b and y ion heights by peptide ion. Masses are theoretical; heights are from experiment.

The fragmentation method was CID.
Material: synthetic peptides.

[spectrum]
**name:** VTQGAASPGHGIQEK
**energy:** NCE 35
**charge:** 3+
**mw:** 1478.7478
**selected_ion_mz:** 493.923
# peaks
147.113  2 "y1"
201.123  99 "b2"
259.153  2 "y4^2"
276.155  2 "y2"
329.182  20 "b3"
356.193  15 "y6^2"
384.704  7 "y7^2"
386.203  17 "b4"
404.214  5 "y3"
433.230  194 "y8^2"
457.241  45 "b5"
476.746  97 "y9^2"
482.236  204 "b11^2"
512.265  75 "y10^2"
517.298  3 "y4"
528.278  14 "b6"
538.778  4 "b12^2"
547.783  91 "y11^2"
574.320  17 "y5"
576.294  831 "y12^2"
602.807  3 "b13^2"
615.310  21 "b7"
640.323  1000 "y13^2"
667.328  5 "b14^2"
690.847  240 "y14^2"
711.378  8 "y6"
712.362  4 "b8"
768.400  5 "y7"
769.384  4 "b9"
865.453  21 "y8"
952.485  5 "y9"
1023.522  3 "y10"
1151.580  1 "y12"

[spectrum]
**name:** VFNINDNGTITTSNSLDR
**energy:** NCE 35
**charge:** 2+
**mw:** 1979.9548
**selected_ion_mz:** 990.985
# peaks
290.146  16 "y2"
361.187  59 "b3"
403.230  29 "y3"
474.271  61 "b4"
490.262  52 "y4"
503.762  2 "y9^2"
554.286  10 "y10^2"
588.314  49 "b5"
604.305  103 "y5"
691.337  310 "y6"
703.341  68 "b6"
754.353  15 "y14^2"
792.385  356 "y7"
810.895  44 "y15^2"
817.384  68 "b7"
867.916  175 "y16^2"
874.405  39 "b8"
893.432  1000 "y8"
941.451  117 "y17^2"
975.453  76 "b9"
1006.516  315 "y9"
1088.537  170 "b10"
1107.564  96 "y10"
1164.585  239 "y11"
1189.585  57 "b11"
1278.628  160 "y12"
1290.632  62 "b12"
1377.664  30 "b13"
1393.655  137 "y13"
1491.707  43 "b14"
1507.698  280 "y14"
1578.740  24 "b15"
1620.782  49 "y15"
1691.823  12 "b16"
1734.825  9 "y16"
1806.850  39 "b17"

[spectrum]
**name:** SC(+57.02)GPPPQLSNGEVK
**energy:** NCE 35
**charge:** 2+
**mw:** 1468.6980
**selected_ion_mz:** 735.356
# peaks
246.181  135 "y2"
248.070  119 "b2"
305.091  93 "b3"
375.224  24 "y3"
402.144  95 "b4"
432.245  161 "y4"
437.735  10 "y8^2"
486.261  106 "y9^2"
499.197  119 "b5"
534.788  726 "y10^2"
546.288  212 "y5"
596.250  22 "b6"
633.320  698 "y6"
691.840  146 "y13^2"
724.308  156 "b7"
746.404  404 "y7"
837.392  363 "b8"
874.463  54 "y8"
924.424  186 "b9"
971.516  645 "y9"
1038.467  76 "b10"
1068.568  1000 "y10"
1095.489  28 "b11"
1165.621  367 "y11"
1222.643  715 "y12"
1224.531  171 "b12"
1323.600  162 "b13"
1382.673  1 "y13"